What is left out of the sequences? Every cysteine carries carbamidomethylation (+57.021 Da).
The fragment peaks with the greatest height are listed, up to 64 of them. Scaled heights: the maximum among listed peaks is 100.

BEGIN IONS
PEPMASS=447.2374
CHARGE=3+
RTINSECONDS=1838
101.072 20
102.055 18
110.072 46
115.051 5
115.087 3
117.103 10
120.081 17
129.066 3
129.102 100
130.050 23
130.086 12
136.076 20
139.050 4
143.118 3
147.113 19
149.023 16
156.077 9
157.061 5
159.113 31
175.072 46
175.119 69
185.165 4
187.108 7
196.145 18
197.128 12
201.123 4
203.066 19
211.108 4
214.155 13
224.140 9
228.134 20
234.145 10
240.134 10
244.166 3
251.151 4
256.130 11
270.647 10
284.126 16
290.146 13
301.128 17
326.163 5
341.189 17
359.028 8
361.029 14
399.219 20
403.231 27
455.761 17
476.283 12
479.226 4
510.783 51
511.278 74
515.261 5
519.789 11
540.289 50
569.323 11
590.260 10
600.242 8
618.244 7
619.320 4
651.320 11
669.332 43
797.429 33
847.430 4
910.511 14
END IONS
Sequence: DSVQLKEHLDR
Confidence: 0.99
Modified residues: none | Formula: C56H94N18O20 | Mass error: +0.9 ppm | Intensity explained: 60% | Protein's organism: Homo sapiens | Observed mass: 1338.690 Da
Labelled peaks:
175.119  y1
290.146  y2
403.231  y3
540.289  y4
270.647  y4++
669.332  y5
797.429  y6
399.219  y6++
910.511  y7
455.761  y7++
519.789  y8++
569.323  y9++
203.066  b2
651.320  y5-H2O
326.163  y5-H2O++
510.783  y8-H2O++
511.278  y8-NH3++
284.126  b3-H2O
175.072  a2
159.113  internal SV-CO
187.108  internal SV
228.134  internal VQ
251.151  internal HL
101.072  immonium Q
102.055  immonium E
110.072  immonium H

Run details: Species sampled: Homo sapiens. The sample was digested using trypsin. Spectra were acquired by HCD fragmentation.